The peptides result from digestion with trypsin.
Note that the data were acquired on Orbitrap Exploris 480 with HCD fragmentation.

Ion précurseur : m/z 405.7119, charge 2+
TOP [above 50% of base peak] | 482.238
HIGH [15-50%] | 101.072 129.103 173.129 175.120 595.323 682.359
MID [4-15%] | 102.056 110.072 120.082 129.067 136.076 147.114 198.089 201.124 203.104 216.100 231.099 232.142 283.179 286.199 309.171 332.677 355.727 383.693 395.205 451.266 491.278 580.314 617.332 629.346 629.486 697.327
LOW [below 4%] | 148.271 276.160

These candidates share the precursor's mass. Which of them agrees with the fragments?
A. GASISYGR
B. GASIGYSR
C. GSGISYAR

GASISYGR (A). Matches among the b and y ions: 8 for A, 6 for B and 1 for C.

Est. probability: 0.99
Fragment annotation: 482.238 y_4; 173.129 int SI-CO; 682.359 y_6; 595.323 y_5; 101.072 a_2; 175.120 y_1; 129.067 b_2; 332.677 y_6-H2O^2; 395.205 y_3; 216.100 b_3; 136.076 imm(Y); 201.124 int SI; 232.142 y_2; 198.089 b_3-H2O